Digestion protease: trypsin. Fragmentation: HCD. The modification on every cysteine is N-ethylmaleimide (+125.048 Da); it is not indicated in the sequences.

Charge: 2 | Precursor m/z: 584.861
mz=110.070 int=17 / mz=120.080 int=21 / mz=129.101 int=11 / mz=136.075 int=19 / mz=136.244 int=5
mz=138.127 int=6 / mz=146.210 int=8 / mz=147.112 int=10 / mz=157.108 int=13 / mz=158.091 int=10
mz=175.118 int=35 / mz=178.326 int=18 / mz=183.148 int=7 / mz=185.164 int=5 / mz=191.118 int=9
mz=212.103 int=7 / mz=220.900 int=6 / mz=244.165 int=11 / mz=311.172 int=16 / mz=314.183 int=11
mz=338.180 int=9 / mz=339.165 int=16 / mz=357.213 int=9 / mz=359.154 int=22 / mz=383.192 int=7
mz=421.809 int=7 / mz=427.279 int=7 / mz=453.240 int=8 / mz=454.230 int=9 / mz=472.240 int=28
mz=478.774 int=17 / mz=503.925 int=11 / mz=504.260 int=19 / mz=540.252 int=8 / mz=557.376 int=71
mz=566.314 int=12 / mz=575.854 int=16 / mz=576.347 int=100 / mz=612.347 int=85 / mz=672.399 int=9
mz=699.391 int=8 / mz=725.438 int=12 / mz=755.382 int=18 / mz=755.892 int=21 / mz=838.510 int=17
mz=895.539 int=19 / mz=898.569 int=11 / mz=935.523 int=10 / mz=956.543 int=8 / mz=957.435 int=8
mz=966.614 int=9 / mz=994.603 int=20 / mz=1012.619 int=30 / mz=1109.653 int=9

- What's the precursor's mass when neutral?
  Using (m/z − 1.00728) × 2, the mass is 1167.707 Da.

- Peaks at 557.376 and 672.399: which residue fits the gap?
  The gap comes to 115.023. The residue that fits is aspartate (D), residue mass 115.027.

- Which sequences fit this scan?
  * RNLLDLIGVR 99%

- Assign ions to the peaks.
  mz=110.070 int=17 [n/a] / mz=120.080 int=21 [n/a] / mz=129.101 int=11 [n/a] / mz=136.075 int=19 [n/a] / mz=136.244 int=5 [n/a]
mz=138.127 int=6 [n/a] / mz=146.210 int=8 [n/a] / mz=147.112 int=10 [n/a] / mz=157.108 int=13 [y(1)-H2O] / mz=158.091 int=10 [y(1)-NH3]
mz=175.118 int=35 [y(1)] / mz=178.326 int=18 [n/a] / mz=183.148 int=7 [n/a] / mz=185.164 int=5 [n/a] / mz=191.118 int=9 [n/a]
mz=212.103 int=7 [n/a] / mz=220.900 int=6 [n/a] / mz=244.165 int=11 [n/a] / mz=311.172 int=16 [n/a] / mz=314.183 int=11 [y(3)-NH3]
mz=338.180 int=9 [n/a] / mz=339.165 int=16 [n/a] / mz=357.213 int=9 [n/a] / mz=359.154 int=22 [n/a] / mz=383.192 int=7 [n/a]
mz=421.809 int=7 [n/a] / mz=427.279 int=7 [n/a] / mz=453.240 int=8 [n/a] / mz=454.230 int=9 [n/a] / mz=472.240 int=28 [n/a]
mz=478.774 int=17 [n/a] / mz=503.925 int=11 [n/a] / mz=504.260 int=19 [n/a] / mz=540.252 int=8 [n/a] / mz=557.376 int=71 [y(5)]
mz=566.314 int=12 [n/a] / mz=575.854 int=16 [precursor-H2O²⁺] / mz=576.347 int=100 [precursor-NH3²⁺] / mz=612.347 int=85 [b(5)] / mz=672.399 int=9 [y(6)]
mz=699.391 int=8 [n/a] / mz=725.438 int=12 [b(6)] / mz=755.382 int=18 [n/a] / mz=755.892 int=21 [n/a] / mz=838.510 int=17 [b(7)]
mz=895.539 int=19 [b(8)] / mz=898.569 int=11 [y(8)] / mz=935.523 int=10 [n/a] / mz=956.543 int=8 [n/a] / mz=957.435 int=8 [n/a]
mz=966.614 int=9 [a(9)] / mz=994.603 int=20 [b(9)] / mz=1012.619 int=30 [y(9)] / mz=1109.653 int=9 [n/a]

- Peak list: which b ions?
  b5, b6, b7, b8 and b9.

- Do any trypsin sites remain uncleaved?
  Cleavage did not occur after R1; the total is 1.